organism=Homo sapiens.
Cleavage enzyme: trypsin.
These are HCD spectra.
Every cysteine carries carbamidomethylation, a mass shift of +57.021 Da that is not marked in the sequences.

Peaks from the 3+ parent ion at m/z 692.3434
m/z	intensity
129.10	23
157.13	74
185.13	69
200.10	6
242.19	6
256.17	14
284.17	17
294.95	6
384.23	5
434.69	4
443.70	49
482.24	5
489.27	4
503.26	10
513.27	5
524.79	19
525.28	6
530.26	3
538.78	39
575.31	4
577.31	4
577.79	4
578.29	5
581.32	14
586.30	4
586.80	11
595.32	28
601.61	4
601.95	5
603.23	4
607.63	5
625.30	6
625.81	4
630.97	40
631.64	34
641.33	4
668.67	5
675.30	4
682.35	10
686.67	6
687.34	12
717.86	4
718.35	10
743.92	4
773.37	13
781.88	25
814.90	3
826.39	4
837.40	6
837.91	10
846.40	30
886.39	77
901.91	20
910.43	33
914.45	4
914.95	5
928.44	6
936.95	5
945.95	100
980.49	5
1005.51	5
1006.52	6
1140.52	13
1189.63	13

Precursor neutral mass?
Neutral mass = 3 × (m/z − 1.00728) = 2074.008 Da.

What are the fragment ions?
284.17: y2 +HK; 200.10: y3^2 +D; 886.39: y7; 443.70: y7^2; 717.86: y12^2; 781.88: y13^2 +Q; 846.40: y14^2 +E; 910.43: y15^2 +Q; 945.95: y16^2 +A; 630.97: y16^3; 668.67: y17^3 +L; 185.13: b2 +AL; 256.17: b3 +A; 384.23: b4 +Q; 513.27: b5 +E; 641.33: b6 +Q; 482.24: b9^2 +GQH; 538.78: b10^2 +L; 1189.63: b11 +I; 595.32: b11^2; 129.10: y1-H2O; 434.69: y7-H2O^2; 773.37: y13-NH3^2; 837.40: y14-H2O^2; 901.91: y15-NH3^2; 936.95: y16-H2O^2; 530.26: b10-NH3^2; 586.80: b11-NH3^2; 157.13: a2; 686.67: precursor-NH3^3; 837.91: y14-H2O^2 M+1

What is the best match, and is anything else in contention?
ALAQEQGQHLIPWM(+15.99)GDHK
Probability: 99%